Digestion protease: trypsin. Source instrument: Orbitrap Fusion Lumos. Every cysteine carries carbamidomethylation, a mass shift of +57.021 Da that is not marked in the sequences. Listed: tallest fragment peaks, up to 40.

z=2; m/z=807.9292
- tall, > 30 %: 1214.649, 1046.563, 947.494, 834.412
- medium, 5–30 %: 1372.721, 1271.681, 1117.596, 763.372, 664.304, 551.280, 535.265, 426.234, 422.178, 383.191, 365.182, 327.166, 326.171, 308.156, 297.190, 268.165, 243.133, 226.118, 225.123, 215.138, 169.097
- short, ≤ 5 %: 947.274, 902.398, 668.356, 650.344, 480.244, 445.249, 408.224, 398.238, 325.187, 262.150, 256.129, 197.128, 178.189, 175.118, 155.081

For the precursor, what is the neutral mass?
With 1.00728 as the proton mass, (m/z − 1.00728) × 2 = 1613.844 Da.

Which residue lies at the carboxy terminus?
Arginine (R).

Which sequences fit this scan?
ELTGPAVLAVELCSR (prob. 99%)

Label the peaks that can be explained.
155.081: internal-GP
169.097: internal-PA
175.118: y1
215.138: a2
225.123: b2-H2O
226.118: internal-GPA
243.133: b2
256.129: internal-TGP
262.150: y2
268.165: internal-PAV
325.187: internal-GPAV
326.171: b3-H2O
327.166: internal-TGPA
383.191: b4-H2O
422.178: y3
480.244: b5-H2O
535.265: y4
551.280: b6-H2O
650.344: b7-H2O
664.304: y5
668.356: b7
763.372: y6
834.412: y7
947.494: y8
1046.563: y9
1117.596: y10
1214.649: y11
1271.681: y12
1372.721: y13

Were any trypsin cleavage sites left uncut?
None.

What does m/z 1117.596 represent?
m/z 1117.596 represents y10, namely the last 10 residues (AVLAVELCSR), charge 1+.

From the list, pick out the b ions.
b2 and b7.